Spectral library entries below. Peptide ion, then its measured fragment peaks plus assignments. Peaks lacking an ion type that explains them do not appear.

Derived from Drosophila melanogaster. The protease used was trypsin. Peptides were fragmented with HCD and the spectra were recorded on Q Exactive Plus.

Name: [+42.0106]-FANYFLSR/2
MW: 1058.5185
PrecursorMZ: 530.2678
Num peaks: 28
86.097 464 imm. L/I
87.056 33 imm. N
120.081 418 imm. F
136.076 82 imm. Y
158.093 22 y1-NH3
162.092 999 a1
173.129 24 LS-CO internal
175.119 112 y1
186.087 29 AN internal
201.124 30 LS internal
233.129 541 a2
243.113 215 b2-H2O
245.125 30 y2-NH3
261.124 315 b2
262.151 113 y2
357.156 19 b3-H2O
375.167 211 b3
375.235 154 y3
425.182 22 NYF internal
510.236 20 a4
521.753 23 prec-NH3++
522.304 290 y4
538.229 21 b4
685.367 264 y5
782.383 133 y6-NH3
799.410 706 y6
853.420 87 y7-NH3
870.447 205 y7
Probability correct: 85%

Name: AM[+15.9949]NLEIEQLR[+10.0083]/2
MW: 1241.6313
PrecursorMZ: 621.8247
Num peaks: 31
86.097 137 imm. L/I
101.071 25 imm. Q
155.082 104 b2-CH4SO
185.128 209 y1
200.140 87 NL-CO internal
219.080 501 b2
228.134 79 NL internal
262.085 63 M[+15.9949]N internal
269.125 82 b3-CH4SO
298.211 81 y2
333.123 472 b3
357.178 40 NLE internal
375.170 59 M[+15.9949]NL internal
418.212 164 a4
426.270 166 y3
446.207 149 b4
555.313 381 y4
558.223 56 b5-NH3
575.250 63 b5
586.305 33 y9++
589.825 259 prec-CH4SO++
612.819 44 prec-H2O++
613.312 53 prec-NH3++
668.397 558 y5
688.333 30 b6
779.427 81 y6-H2O
797.440 900 y6
910.523 323 y7
1006.556 36 y8-H2O
1007.541 97 y8-NH3
1024.566 999 y8
Probability correct: 99%

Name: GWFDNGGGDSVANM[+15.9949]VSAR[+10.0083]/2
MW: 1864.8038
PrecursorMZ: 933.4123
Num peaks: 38
159.092 90 imm. W
185.127 263 y1
216.113 253 a2
244.108 921 b2
256.164 212 y2
263.103 76 FD internal
343.197 714 y3
377.146 120 FDN internal
391.177 130 b3
442.265 303 y4
506.203 93 b4
589.301 216 y5
603.220 82 b5-NH3
639.345 102 y6-CH4SO
660.242 134 b6-NH3
703.344 433 y6
710.383 201 y7-CH4SO
717.265 98 b7-NH3
774.381 999 y7
803.348 102 y16-NH3++
811.858 169 y16++
873.451 247 y8
896.485 114 y9-CH4SO
924.405 120 prec-H2O++
924.899 171 prec-NH3++
960.481 412 y9
1068.532 94 y11-CH4SO
1075.513 174 y10
1125.555 95 y12-CH4SO
1132.529 334 y11
1182.574 168 y13-CH4SO
1189.552 360 y12
1246.573 526 y13
1296.620 99 y14-CH4SO
1360.617 305 y14
1411.647 95 y15-CH4SO
1458.625 75 y15-NH3
1475.643 340 y15
Probability correct: 99%